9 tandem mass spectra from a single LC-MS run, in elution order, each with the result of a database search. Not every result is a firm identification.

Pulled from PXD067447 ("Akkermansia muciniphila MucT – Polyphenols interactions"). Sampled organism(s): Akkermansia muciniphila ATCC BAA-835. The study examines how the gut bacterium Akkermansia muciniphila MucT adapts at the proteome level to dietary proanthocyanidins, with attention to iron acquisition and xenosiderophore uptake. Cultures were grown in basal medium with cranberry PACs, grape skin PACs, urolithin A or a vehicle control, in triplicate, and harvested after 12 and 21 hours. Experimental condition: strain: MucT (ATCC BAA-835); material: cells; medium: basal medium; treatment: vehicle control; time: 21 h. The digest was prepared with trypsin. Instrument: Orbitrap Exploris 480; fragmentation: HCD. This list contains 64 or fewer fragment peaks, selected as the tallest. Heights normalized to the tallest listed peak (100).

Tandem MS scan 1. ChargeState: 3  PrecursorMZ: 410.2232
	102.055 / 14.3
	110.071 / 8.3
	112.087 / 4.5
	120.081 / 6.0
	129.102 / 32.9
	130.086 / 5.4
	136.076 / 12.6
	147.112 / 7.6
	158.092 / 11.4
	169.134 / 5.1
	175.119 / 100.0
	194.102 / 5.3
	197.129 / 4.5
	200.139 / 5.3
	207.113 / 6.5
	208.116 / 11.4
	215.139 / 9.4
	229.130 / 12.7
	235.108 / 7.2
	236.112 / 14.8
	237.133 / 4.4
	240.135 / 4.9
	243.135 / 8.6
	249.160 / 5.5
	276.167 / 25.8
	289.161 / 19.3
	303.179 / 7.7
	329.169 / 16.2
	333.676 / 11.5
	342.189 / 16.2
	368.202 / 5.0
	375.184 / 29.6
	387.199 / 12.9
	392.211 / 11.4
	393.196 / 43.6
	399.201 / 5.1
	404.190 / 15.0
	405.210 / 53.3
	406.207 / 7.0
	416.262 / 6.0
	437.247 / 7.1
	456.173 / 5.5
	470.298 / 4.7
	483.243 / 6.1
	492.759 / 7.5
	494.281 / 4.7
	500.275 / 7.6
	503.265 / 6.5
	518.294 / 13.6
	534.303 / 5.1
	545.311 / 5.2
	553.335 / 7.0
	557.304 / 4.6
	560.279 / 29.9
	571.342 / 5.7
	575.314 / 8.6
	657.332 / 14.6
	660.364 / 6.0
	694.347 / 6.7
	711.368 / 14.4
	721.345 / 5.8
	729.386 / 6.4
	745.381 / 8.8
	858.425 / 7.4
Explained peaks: none made
Potential peptides: no reliable match

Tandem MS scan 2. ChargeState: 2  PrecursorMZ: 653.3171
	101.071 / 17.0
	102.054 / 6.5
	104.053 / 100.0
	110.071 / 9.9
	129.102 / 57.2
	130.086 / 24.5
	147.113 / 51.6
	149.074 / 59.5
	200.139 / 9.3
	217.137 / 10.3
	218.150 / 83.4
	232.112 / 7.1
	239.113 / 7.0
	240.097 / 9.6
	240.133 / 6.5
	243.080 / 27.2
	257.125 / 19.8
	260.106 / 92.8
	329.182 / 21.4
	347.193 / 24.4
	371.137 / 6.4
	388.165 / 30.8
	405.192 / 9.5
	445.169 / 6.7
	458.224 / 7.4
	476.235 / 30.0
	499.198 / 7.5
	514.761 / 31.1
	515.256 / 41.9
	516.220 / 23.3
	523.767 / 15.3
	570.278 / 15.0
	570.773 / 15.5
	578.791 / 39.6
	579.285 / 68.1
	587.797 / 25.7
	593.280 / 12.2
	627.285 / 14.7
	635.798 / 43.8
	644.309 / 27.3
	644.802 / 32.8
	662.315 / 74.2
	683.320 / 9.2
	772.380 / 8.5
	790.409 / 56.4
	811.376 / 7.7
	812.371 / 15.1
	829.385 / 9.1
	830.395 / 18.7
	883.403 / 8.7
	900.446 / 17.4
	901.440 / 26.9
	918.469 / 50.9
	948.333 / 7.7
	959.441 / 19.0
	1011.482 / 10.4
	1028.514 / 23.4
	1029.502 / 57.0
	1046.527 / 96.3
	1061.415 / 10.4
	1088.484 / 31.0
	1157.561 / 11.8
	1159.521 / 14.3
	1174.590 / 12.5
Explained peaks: 104.05 is imm. M | 1046.53 is y8 | 260.11 is b2 | 218.15 is y2 | 662.32 is y5 | 579.29 is y9-NH3²⁺ | 129.10 is y1-H2O | 1029.50 is y8-NH3 | 790.41 is y6 | 147.11 is y1 | 918.47 is y7 | 515.26 is y8-NH3²⁺ | 578.79 is y9-H2O²⁺ | 644.80 is parent-NH3²⁺ | 514.76 is y8-H2O²⁺ | 1088.48 is b8 | 388.17 is b3 | 476.24 is y4 | 243.08 is b2-NH3 | 901.44 is y7-NH3 | 587.80 is y9²⁺ | 130.09 is y1-NH3 | 347.19 is y3 | 1028.51 is y8-H2O | 516.22 is b4 | 329.18 is y3-H2O | 257.13 is internal-QQ | 959.44 is b7 | 830.40 is b6 | 101.07 is imm. Q | 523.77 is y8²⁺ | 1159.52 is b9 | 1174.59 is y9 | 1157.56 is y9-NH3 | 200.14 is y2-H2O | 499.20 is b4-NH3 | 458.22 is y4-H2O | 232.11 is a2 | 445.17 is internal-WEE | 102.05 is imm. E | 371.14 is b3-NH3
Potential peptides:
#1 MQQQKWEEAK	almost certain

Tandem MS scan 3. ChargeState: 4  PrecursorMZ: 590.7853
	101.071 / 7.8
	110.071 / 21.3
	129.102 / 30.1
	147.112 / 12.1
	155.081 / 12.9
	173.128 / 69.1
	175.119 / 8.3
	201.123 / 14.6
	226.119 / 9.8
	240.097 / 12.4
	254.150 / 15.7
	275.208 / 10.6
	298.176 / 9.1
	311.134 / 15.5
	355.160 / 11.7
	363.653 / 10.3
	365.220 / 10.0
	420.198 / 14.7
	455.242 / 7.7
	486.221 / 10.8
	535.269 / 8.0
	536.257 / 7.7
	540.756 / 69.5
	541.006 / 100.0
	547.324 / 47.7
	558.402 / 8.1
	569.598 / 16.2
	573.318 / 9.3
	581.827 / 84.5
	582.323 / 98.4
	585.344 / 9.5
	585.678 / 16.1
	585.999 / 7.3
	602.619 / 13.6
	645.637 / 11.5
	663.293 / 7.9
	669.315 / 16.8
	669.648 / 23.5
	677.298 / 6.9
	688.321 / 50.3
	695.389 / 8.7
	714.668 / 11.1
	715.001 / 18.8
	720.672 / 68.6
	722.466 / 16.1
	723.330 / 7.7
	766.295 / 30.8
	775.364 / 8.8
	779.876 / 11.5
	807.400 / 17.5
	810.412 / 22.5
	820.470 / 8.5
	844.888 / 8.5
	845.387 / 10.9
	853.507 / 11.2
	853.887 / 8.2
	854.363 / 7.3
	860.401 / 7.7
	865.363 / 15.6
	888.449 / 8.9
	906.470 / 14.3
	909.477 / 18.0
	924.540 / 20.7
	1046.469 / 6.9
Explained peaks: 541.01 is y19⁴⁺ isotope | 540.76 is y19⁴⁺ | 173.13 is a2 | 720.67 is y19³⁺ | 688.32 is y18³⁺ | 669.65 is y17³⁺ isotope | 110.07 is imm. H | 669.32 is y17³⁺ | 569.60 is y14³⁺ | 420.20 is y6-NH3²⁺ | 201.12 is b2 | 602.62 is y15³⁺ | 355.16 is internal-PGAE | 645.64 is y16³⁺ | 845.39 is y14-NH3²⁺ | 486.22 is y3 | 226.12 is internal-PGA | 298.18 is b3 | 888.45 is b9 | 844.89 is y14-H2O²⁺ | 175.12 is y1 | 853.89 is y14²⁺ | 535.27 is y8²⁺
Potential peptides:
#1 SLPGAEVYASSNDGRVRDHC[Propionamide]R	more likely than not

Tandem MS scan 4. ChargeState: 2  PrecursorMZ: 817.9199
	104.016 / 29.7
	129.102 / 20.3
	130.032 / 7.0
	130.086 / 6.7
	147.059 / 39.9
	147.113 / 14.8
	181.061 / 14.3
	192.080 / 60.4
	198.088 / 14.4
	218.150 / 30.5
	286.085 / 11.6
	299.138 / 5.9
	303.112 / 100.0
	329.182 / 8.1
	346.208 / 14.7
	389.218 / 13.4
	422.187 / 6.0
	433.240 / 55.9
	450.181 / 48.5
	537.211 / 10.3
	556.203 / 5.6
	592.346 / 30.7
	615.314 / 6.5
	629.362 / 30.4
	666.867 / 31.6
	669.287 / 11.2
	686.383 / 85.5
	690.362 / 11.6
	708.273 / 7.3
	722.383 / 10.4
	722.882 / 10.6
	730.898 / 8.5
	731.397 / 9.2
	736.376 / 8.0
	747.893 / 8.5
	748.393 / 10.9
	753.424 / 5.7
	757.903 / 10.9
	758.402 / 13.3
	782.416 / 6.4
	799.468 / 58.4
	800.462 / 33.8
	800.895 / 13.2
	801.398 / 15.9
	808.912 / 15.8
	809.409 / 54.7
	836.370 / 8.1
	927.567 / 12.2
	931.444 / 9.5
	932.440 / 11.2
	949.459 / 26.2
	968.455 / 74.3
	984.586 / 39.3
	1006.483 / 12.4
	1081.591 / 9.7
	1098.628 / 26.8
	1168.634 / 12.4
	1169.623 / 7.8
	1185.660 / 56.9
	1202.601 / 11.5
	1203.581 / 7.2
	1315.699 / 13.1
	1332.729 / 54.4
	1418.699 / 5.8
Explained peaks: 303.11 is b2 | 686.38 is y7 | 799.47 is y8 | 1185.66 is y12 | 433.24 is y4 | 809.41 is parent-NH3²⁺ | 1332.73 is y13 | 450.18 is b3 | 147.06 is a1 | 984.59 is y10 | 666.87 is y13²⁺ | 218.15 is y2 | 629.36 is y6 | 1098.63 is y11 | 949.46 is b8 | 129.10 is y1-H2O | 808.91 is parent-H2O²⁺ | 147.11 is y1 | 346.21 is y3 | 1315.70 is y13-NH3 | 1006.48 is b9 | 1168.63 is y12-NH3 | 927.57 is y9 | 286.09 is b2-NH3 | 1202.60 is b11 | 722.88 is y14-NH3²⁺ isotope | 722.38 is y14-NH3²⁺ | 537.21 is b4 | 1081.59 is y11-NH3 | 931.44 is b8-H2O | 731.40 is y14²⁺ isotope | 730.90 is y14²⁺ | 329.18 is y3-NH3 | 836.37 is b7 | 708.27 is b6 | 130.09 is y1-NH3 | 422.19 is a3
Potential peptides:
#1 C[Propionamide]QFSNGKLGPVSQAK	highly likely

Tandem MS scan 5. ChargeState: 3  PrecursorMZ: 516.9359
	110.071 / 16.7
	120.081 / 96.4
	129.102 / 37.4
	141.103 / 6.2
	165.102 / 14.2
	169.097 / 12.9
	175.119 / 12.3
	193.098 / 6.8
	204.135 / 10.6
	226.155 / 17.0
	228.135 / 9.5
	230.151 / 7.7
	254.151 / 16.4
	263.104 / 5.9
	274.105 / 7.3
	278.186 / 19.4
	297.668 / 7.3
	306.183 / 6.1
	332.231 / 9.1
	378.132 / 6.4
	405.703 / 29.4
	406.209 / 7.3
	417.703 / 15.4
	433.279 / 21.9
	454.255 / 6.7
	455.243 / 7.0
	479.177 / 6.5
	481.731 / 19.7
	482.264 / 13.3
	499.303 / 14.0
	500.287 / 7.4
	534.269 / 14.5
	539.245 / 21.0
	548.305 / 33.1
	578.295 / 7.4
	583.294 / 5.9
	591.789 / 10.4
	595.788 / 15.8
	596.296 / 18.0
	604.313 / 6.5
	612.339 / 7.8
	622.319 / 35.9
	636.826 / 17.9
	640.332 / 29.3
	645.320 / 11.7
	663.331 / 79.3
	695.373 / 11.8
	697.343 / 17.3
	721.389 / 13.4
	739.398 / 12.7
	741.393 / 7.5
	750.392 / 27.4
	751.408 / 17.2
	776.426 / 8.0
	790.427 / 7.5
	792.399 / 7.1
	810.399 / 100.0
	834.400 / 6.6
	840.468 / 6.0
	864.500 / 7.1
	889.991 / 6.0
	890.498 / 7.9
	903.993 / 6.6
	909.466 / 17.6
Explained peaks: 810.40 is y7 | 120.08 is imm. F | 663.33 is y6 | 129.10 is y1-H2O | 622.32 is b7-H2O | 548.31 is y5 | 405.70 is y7²⁺ | 640.33 is b7 | 433.28 is y4 | 909.47 is y8 | 226.16 is a3 | 254.15 is b3 | 534.27 is y10²⁺ | 721.39 is b8-H2O | 482.26 is b5 | 739.40 is b8 | 645.32 is y6-H2O | 204.14 is y2 | 591.79 is y11²⁺ | 332.23 is y3 | 612.34 is a7 | 230.15 is internal-TK | 274.11 is internal-DGT | 792.40 is y7-H2O | 455.24 is y8²⁺ | 479.18 is internal-FDDT | 378.13 is internal-FDD | 263.10 is internal-FD
Potential peptides:
#1 GT[Dehydrated]LLDGTVFDDTKGK	highly likely

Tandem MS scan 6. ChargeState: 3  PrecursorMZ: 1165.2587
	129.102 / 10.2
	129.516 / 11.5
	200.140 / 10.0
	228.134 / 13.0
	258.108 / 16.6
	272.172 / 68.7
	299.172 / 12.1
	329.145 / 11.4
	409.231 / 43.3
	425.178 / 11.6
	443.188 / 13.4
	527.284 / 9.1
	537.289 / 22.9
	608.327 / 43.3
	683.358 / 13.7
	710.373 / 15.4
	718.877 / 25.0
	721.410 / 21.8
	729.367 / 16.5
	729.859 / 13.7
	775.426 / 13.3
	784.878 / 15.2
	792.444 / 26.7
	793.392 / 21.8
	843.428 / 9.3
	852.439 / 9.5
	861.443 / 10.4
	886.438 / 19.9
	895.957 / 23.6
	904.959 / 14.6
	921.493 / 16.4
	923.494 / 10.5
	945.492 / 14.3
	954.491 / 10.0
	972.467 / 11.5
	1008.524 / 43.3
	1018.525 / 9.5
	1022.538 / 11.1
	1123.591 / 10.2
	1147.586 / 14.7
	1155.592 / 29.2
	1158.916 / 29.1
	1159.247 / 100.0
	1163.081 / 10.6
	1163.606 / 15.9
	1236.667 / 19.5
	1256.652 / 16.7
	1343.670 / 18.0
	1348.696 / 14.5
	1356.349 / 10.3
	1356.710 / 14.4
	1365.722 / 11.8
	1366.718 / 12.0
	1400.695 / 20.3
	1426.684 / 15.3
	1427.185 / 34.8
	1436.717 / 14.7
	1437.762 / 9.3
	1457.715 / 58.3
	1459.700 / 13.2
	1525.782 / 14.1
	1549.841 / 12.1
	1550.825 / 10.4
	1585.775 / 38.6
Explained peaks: 1159.25 is parent-NH3³⁺ | 272.17 is y2 | 1457.72 is y14 | 608.33 is y5 | 409.23 is y3 | 1008.52 is y9 | 1585.78 is y15 | 1155.59 is y10 | 1158.92 is parent-H2O³⁺ | 792.44 is y7 | 718.88 is b13²⁺ | 895.96 is b17-H2O²⁺ | 537.29 is y4 | 793.39 is y15²⁺ | 721.41 is y6 | 1400.70 is y13 | 886.44 is y17²⁺ | 1236.67 is b11 | 1343.67 is y12 | 1256.65 is y11 | 258.11 is b2 | 729.37 is y14²⁺ | 921.49 is y8 | 710.37 is b13-NH3²⁺ | 784.88 is y15-NH3²⁺ | 904.96 is b17²⁺ | 1348.70 is b12-NH3 | 945.49 is b18-H2O²⁺ | 1525.78 is y29²⁺ | 683.36 is b12²⁺ | 443.19 is b4 | 775.43 is b14²⁺ | 228.13 is internal-NL | 1549.84 is b14 | 1366.72 is b12 isotope | 1365.72 is b12 | 425.18 is b4-H2O | 972.47 is y19²⁺ | 329.15 is b3 | 1022.54 is b9 | 861.44 is b16²⁺ | 1123.59 is b10 | 200.14 is internal-NL-CO | 954.49 is b18²⁺ | 852.44 is b16-H2O²⁺ | 1018.53 is b19²⁺
Potential peptides:
#1 QEANPNLRVTIEALGDSVQGGSTFSEALAQHPR at M+1	almost certain

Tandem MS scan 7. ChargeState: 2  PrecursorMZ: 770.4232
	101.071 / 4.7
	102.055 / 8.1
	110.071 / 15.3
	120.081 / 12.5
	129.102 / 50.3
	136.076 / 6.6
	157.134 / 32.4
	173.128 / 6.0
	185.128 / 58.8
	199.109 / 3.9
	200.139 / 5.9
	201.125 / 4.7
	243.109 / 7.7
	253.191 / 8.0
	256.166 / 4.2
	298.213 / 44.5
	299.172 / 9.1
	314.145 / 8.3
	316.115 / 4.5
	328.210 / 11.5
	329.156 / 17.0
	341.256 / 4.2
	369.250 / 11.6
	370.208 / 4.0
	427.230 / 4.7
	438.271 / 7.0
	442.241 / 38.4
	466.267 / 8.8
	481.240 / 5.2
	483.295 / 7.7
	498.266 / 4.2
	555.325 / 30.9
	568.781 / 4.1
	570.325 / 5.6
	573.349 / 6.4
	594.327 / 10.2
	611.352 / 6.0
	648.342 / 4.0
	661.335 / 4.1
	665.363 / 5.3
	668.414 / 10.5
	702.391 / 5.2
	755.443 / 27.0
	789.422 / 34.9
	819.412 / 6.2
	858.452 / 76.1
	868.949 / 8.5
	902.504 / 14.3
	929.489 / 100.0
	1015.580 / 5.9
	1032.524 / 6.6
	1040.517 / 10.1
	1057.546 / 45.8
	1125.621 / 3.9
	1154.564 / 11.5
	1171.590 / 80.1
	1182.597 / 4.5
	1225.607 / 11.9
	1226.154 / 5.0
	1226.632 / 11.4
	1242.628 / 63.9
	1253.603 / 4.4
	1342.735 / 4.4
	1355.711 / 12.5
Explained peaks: 929.49 is y9 | 1171.59 is y11 | 858.45 is y8 | 1242.63 is y12 | 185.13 is b2 | 1057.55 is y10 | 298.21 is b3 | 442.24 is y4 | 157.13 is a2 | 555.33 is y5 | 755.44 is y7 | 329.16 is y3 | 1355.71 is y13 | 1225.61 is y12-NH3 | 369.25 is b4 | 1154.56 is y11-NH3 | 668.41 is y6 | 594.33 is b6-NH3 | 1040.52 is y10-NH3 | 299.17 is internal-LAN | 466.27 is b5-NH3 | 314.15 is internal-ANQ | 243.11 is internal-NQ | 483.30 is b5 | 611.35 is b6 | 173.13 is internal-SL-CO | 665.36 is b7-NH3 | 427.23 is internal-LANQ | 101.07 is imm. Q | 201.13 is internal-SL | 341.26 is a4
Potential peptides:
#1 ALLANQACSLILN[Ammonia-loss]GR	more likely than not

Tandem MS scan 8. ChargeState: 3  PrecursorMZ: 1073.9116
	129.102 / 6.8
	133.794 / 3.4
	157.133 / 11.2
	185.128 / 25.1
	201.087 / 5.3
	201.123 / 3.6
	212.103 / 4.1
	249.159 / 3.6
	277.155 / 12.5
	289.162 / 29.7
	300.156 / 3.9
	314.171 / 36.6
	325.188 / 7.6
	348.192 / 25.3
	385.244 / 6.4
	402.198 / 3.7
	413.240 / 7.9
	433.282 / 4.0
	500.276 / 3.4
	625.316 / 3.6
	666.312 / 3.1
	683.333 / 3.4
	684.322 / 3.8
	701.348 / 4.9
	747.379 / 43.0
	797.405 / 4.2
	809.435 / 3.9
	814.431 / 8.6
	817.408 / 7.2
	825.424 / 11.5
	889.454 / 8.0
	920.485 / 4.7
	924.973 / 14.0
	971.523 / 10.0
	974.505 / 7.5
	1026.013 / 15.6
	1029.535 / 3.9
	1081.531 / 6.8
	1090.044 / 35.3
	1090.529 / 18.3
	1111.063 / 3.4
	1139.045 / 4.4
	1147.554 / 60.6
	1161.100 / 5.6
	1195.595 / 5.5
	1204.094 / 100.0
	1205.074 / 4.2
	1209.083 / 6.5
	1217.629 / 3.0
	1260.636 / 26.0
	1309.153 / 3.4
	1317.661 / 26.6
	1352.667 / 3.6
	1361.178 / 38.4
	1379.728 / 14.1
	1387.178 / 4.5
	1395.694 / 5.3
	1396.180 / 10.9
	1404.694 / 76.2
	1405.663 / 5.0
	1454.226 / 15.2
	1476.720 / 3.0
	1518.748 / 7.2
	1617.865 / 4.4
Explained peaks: 348.19 is b3 | 1379.73 is y25²⁺ | 277.16 is b2 | 971.52 is y18²⁺ | 1161.10 is y21²⁺ | 1617.87 is y15 | 809.44 is y15²⁺ | 249.16 is a2 | 1217.63 is y22²⁺
Potential peptides:
#1 LYAIPNLLTYDPVQPDLSGKENAVLYVGR at M+1	about even

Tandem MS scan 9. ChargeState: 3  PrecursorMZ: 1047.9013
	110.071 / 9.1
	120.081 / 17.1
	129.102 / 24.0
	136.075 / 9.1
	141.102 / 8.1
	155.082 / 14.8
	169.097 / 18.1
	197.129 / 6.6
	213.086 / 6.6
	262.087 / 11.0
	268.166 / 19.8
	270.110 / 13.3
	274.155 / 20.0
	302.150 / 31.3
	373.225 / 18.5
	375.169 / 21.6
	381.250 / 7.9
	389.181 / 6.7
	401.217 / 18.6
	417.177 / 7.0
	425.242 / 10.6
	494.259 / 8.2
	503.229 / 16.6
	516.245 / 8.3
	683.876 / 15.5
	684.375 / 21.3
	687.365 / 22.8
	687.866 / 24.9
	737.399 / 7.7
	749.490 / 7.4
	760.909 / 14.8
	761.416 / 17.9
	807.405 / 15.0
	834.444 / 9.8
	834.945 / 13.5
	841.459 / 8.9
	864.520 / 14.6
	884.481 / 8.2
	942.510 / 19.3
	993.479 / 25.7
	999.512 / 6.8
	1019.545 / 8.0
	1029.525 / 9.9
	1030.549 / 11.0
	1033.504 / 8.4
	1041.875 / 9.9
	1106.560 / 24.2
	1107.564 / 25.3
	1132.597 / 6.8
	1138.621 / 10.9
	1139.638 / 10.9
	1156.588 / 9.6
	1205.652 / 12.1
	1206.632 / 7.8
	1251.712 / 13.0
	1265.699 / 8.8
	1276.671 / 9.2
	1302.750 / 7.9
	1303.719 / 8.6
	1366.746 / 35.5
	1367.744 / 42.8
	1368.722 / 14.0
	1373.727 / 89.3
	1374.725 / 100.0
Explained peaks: 1374.73 is y25-NH3²⁺ | 1373.73 is y12 | 1367.74 is b12 isotope | 1366.75 is b12 | 302.15 is internal-PGF | 993.48 is y8 | 1107.56 is y9 isotope | 687.87 is y12²⁺ isotope | 1106.56 is y9 | 129.10 is y1-H2O | 687.37 is y12²⁺ | 375.17 is b3 | 684.38 is b12²⁺ isotope | 268.17 is internal-VPA | 942.51 is b8 | 401.22 is internal-PGFV | 169.10 is internal-PA | 761.42 is b14²⁺ isotope | 120.08 is imm. F | 503.23 is b4 | 683.88 is b12²⁺ | 807.41 is y7 | 155.08 is internal-PG | 760.91 is b14²⁺ | 834.95 is b15²⁺ isotope | 270.11 is internal-DPG | 1251.71 is b11 | 1205.65 is y10 | 262.09 is b2 | 1138.62 is b10 | 425.24 is internal-PVLD | 834.44 is b15²⁺ | 1276.67 is y11 | 841.46 is b7 | 494.26 is y4 | 141.10 is internal-PA-CO | 1302.75 is b12-CH4SO | 381.25 is internal-PAVL | 1206.63 is y22²⁺ | 417.18 is internal-DPGF | 197.13 is internal-PV | 213.09 is internal-DP
Potential peptides:
#1 M[Oxidation]NIQPKITPVLDPGFVPAVLWNQAFEAK at M+2	almost certain